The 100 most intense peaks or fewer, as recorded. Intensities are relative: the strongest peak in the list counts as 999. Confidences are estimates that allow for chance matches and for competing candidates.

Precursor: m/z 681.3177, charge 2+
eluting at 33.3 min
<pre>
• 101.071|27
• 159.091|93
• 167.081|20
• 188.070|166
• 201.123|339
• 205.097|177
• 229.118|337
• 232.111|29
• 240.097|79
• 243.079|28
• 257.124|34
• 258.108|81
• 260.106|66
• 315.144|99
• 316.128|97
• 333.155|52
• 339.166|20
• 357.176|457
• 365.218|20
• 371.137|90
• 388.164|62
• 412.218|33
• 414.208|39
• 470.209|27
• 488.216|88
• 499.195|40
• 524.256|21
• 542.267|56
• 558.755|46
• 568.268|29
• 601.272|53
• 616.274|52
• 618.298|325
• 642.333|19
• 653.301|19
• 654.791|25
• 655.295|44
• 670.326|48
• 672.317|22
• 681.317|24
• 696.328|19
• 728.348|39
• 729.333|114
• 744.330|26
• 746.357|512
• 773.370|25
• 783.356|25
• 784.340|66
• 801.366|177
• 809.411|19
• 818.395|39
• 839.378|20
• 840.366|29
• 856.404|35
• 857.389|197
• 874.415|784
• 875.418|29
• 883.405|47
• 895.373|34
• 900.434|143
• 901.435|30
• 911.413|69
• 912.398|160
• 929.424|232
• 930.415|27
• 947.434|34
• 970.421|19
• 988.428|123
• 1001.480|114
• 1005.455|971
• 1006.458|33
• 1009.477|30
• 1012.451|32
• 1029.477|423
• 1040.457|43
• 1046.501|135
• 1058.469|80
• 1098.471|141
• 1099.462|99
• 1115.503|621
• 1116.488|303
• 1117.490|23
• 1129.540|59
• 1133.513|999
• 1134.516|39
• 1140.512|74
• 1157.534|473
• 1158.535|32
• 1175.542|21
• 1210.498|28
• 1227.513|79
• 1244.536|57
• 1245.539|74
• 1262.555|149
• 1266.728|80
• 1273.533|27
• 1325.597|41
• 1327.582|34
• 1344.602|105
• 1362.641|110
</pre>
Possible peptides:
#1 VEQMQQREQW: 0.99
Mods: none; Chemical formula: C57H88N18O19S; Precursor error: +1.1 ppm; Share of listed intensity explained: 78%; Bond coverage: 9 of 9; Organism: Homo sapiens; Precursor neutral mass: 1360.621 Da; Order not shown by the fragments: none
Ion assignments: Q immonium (101.071); W immonium (159.091); a(2) (201.123); y(1) (205.097); b(2) (229.118); QM-CO internal (232.111); EQ-H2O internal (240.097); QQ internal (257.124); EQ internal (258.108); QM internal (260.106); y(2)-H2O (315.144); y(2)-NH3 (316.128); y(2) (333.155); b(3)-H2O (339.166); b(3) (357.176); QMQ internal (388.164); QRE internal (414.208); b(4)-H2O (470.209); b(4) (488.216); QQRE internal (542.267); y(4)-NH3 (601.272); b(5) (616.274); y(4) (618.298); prec-H2O^2 (672.317); prec^2 (681.317); y(5)-H2O (728.348); y(5)-NH3 (729.333); b(6) (744.330); y(5) (746.357); y(6)-H2O (856.404); y(6)-NH3 (857.389); y(6) (874.415); y(6)+i (875.418); b(7)-NH3 (883.405); b(7) (900.434); b(7)+i (901.435); y(7)-NH3 (988.428); a(8) (1001.480); y(7) (1005.455); y(7)+i (1006.458); b(8)-NH3 (1012.451); b(8) (1029.477); y(8)-H2O (1115.503); y(8)-NH3 (1116.488); y(8)-NH3+i (1117.490); a(9) (1129.540); y(8) (1133.513); y(8)+i (1134.516); b(9)-NH3 (1140.512); b(9) (1157.534); b(9)+i (1158.535); y(9)-H2O (1244.536); y(9)-NH3 (1245.539); y(9) (1262.555)

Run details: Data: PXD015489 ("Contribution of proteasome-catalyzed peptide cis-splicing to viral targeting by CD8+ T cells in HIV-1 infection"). The sample is from Homo sapiens. Conditions of this sample: strain: C8166; material: T cell line cells; treatment: uninfected; extract: HLA class I-bound peptides (W6/32 immunoprecipitation). Was there a digestion step? No, the peptides were measured without protease treatment. Tandem mass spectra were obtained on Orbitrap Fusion Lumos.